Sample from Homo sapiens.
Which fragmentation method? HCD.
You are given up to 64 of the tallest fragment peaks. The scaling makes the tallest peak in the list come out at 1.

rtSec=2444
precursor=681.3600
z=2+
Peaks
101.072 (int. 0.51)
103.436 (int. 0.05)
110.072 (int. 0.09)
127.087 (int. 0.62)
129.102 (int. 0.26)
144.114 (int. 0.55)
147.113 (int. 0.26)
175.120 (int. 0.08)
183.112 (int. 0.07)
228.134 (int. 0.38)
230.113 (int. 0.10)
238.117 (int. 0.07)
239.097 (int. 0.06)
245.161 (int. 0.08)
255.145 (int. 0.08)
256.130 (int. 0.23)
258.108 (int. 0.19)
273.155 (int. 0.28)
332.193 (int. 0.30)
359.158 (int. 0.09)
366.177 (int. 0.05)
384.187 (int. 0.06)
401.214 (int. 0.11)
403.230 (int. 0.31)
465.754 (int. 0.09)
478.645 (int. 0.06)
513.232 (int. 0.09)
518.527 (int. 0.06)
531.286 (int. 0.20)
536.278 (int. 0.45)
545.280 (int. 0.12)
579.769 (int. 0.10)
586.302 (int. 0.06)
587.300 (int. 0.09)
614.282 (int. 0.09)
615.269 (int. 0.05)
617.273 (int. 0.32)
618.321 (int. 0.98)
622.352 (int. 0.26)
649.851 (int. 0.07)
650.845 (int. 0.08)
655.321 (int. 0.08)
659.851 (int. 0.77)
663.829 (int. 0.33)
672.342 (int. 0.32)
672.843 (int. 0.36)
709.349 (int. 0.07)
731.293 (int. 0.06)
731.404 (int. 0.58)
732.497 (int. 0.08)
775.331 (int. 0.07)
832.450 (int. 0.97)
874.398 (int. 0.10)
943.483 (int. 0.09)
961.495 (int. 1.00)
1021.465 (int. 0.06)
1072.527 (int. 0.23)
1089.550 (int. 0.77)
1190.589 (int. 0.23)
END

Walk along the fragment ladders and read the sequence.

Given a precursor m/z of 681.3600 and a charge of 2+, the neutral mass equals 1360.705 Da.

Series: y; read from: C-terminus; start: water plus a proton (19.018):
y1 147.113: +128.095 = K
y3 332.193: +185.080 = a gap consistent with A + N, or G + Q
y4 403.230: +71.037 = A
y5 531.286: +128.056 = Q
y6 618.321: +87.035 = S
y7 731.404: +113.083 = L/I
y8 832.450: +101.046 = T
y9 961.495: +129.045 = E
y10 1089.550: +128.055 = Q
The whole peptide (MH+) lies 272.16 above the last y ion, matching a gap, not read here

With a proton (1.007) as the starting point, the b ladder from the N-terminus reads:
b? 273.155: +272.148 = a gap, not read here
b? 401.214: +128.059 = Q

From these steps alone: <gap 272.148>QETLSQA<gap 185.080>K. L = Leu or Ile.

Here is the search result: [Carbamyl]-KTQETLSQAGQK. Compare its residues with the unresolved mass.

[Carbamyl]-KT weighs 272.148, for the gap of 272.148.
GQ weighs 185.080, for the gap of 185.080.
Whole peptide: calculated 1360.695 Da, measured 1360.705.

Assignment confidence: 99%
Fragment ions: 147.11 (y(1)); 332.19 (y(3)); 403.23 (y(4)); 531.29 (y(5)); 618.32 (y(6)); 731.40 (y(7)); 832.45 (y(8)); 961.50 (y(9)); 1089.55 (y(10)); 545.28 (y(10)++); 273.16 (b(2)); 401.21 (b(3)); 129.10 (y(1)-H2O); 943.48 (y(9)-H2O); 1072.53 (y(10)-NH3); 536.28 (y(10)-H2O++); 255.15 (b(2)-H2O); 256.13 (b(2)-NH3); 384.19 (b(3)-NH3); 513.23 (b(4)-NH3); 614.28 (b(5)-NH3); 144.11 (a(1)); 245.16 (a(2)); 672.84 (prec-NH3++); 230.11 (int TQ); 258.11 (int QE); 359.16 (int TQE); 101.07 (Q immonium)